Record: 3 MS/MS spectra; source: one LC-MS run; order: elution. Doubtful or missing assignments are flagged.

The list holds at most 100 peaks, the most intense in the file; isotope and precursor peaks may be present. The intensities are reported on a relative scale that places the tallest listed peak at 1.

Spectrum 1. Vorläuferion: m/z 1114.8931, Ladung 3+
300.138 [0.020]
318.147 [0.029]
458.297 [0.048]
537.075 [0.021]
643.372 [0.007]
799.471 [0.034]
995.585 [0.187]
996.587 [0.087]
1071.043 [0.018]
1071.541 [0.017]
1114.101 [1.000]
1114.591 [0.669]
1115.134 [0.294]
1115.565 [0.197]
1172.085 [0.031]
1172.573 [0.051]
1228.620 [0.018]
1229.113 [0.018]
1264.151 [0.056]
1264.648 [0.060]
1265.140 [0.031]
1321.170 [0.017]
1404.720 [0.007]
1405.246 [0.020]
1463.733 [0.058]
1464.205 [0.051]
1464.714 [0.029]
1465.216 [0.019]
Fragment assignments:
- y4, 458.297
- y6, 643.372
- y8, 799.471
- y10, 995.585
- y22 2+, 1071.043
- y24 2+, 1172.085
- y25 2+, 1228.620
- y26 2+, 1264.151
- y30 2+, 1463.733
- b3, 318.147
- b3-H2O, 300.138
- y10 isotope, 996.587
- y22 2+ isotope, 1071.541
- y25 2+ isotope, 1229.113
- y26 2+ isotope, 1264.648
- y26 2+ 2nd isotope, 1265.140
Match: VSMVGNDLALDSGVGTC(cam)GKDGQSVPVGVGQPTLK
Confidence: 0.90
Lower-ranked matches: none
Modifications: carbamidomethylation on C17
Formula: C140H236N40O50S2
Protein: Protease involved in Microcin B17 maturation and in sensitivity to the DNA gyrase inhibitor LetD (tldD, Q88PB0)
Residues: 435-468

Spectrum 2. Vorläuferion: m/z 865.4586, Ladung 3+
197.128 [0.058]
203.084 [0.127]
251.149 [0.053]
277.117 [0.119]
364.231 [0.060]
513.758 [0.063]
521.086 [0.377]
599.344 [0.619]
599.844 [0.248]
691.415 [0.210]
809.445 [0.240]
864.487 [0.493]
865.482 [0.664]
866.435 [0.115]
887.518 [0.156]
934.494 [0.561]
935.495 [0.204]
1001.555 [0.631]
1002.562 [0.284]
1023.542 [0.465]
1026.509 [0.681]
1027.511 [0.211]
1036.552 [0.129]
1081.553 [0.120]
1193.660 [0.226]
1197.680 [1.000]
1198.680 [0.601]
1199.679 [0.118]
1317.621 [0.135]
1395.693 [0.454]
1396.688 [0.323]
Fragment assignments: nothing assigned
Match: unidentified

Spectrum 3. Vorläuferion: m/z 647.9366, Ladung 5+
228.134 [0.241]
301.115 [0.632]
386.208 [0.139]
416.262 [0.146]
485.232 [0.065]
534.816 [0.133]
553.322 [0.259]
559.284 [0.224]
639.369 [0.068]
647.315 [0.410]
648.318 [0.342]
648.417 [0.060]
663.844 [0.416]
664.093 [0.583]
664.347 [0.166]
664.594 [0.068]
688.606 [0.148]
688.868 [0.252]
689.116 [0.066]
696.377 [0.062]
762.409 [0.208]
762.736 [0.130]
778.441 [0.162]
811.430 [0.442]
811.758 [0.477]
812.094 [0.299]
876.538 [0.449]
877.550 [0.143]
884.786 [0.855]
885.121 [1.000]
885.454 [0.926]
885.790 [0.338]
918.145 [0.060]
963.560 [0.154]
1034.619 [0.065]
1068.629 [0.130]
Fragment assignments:
- y3, 416.262
- y4, 553.322
- y7, 876.538
- y8, 963.560
- y9, 1034.619
- y11 2+, 639.369
- y20 3+, 762.409
- y21 3+, 811.430
- y23 3+, 884.786
- b3, 301.115
- b5, 485.232
- int. NL, 228.134
- y21 3+ isotope, 811.758
- y21 3+ 2nd isotope, 812.094
- y23 3+ isotope, 885.121
- y23 3+ 2nd isotope, 885.454
- y23 3+ 3rd isotope, 885.790
Match: GENLAVGYFAQHQLDSLDDKASPLLHLQR
Confidence: 0.90
Lower-ranked matches: none
Modifications: none
Formula: C143H223N41O45
Protein: Probable ATP-binding protein YheS (yheS, Q88RD6)
Residues: 372-400

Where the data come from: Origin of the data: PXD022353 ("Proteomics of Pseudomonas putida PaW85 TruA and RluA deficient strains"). The sample comes from Pseudomonas putida KT2440. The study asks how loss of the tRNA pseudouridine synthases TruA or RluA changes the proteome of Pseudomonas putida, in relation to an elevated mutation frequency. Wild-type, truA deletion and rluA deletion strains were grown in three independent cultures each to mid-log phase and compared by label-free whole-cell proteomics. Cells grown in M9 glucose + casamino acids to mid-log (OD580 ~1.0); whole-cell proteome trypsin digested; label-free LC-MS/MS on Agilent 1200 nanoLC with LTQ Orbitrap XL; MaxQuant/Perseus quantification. Sample conditions: strain: PaW85 (KT2440 isogenic); material: whole cells; genotype: truA deletion; medium: M9 glucose + casamino acids; time: mid-log phase. Proteins were cut into peptides with trypsin. Tandem mass spectra were obtained on LTQ Orbitrap XL.